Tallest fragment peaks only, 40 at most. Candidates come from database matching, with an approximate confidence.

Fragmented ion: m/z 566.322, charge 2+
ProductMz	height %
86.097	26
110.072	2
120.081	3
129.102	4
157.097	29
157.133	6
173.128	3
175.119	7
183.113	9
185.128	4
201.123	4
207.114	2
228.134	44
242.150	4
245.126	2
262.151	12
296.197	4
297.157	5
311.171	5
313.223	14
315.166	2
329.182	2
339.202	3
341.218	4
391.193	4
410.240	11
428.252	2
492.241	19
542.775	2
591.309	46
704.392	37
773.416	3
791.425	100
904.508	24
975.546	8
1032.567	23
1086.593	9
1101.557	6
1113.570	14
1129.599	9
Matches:
  VGALSIVTESR: secure, 99%
Modified residues: none
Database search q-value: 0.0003
Protein: Aspartate aminotransferase (aspC, P72173)
Protein's organism: Pseudomonas aeruginosa
Residues whose order the peaks leave open: none
Annotated peaks: 175.119 [y1 +R], 262.151 [y2 +S], 391.193 [y3 +E], 492.241 [y4 +T], 591.309 [y5 +V], 704.392 [y6 +I], 791.425 [y7 +S], 904.508 [y8 +L], 975.546 [y9 +A], 1032.567 [y10 +G], 157.097 [b2 +VG], 228.134 [b3 +A], 341.218 [b4 +L], 428.252 [b5 +S], 245.126 [y2-NH3], 773.416 [y7-H2O], 410.240 [b5-H2O], 129.102 [a2], 313.223 [a4], 157.133 [internal AL-CO], 173.128 [internal LS-CO], 183.113 [internal LS-H2O], 185.128 [internal AL], 201.123 [internal LS], 242.150 [internal GAL], 329.182 [internal GALS], 86.097 [Imm-L/I]

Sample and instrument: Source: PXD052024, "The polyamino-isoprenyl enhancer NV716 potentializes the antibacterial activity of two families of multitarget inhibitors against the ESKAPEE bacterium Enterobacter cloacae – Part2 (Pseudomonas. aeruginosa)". Species sampled: Pseudomonas aeruginosa BWHPSA046. Target proteins of the cyclophostin/cyclipostin analog inhibitor probe CyC32yne were captured from a total lysate of Pseudomonas aeruginosa PAO1 by click-chemistry activity-based protein profiling. Probe-treated lysate was compared with a DMSO control lysate by label-free proteomics. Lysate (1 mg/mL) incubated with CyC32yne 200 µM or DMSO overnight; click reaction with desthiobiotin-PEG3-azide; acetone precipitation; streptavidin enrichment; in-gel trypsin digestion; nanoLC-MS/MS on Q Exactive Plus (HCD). Conditions of this sample: strain: PAO1; material: total cell lysate; extract: streptavidin enrichment of desthiobiotin-clicked proteins. The proteins were cleaved with trypsin. The instrument was Q Exactive Plus. Peaks come from MaxQuant's processed lists, in which most multiply charged fragments are given as 1+.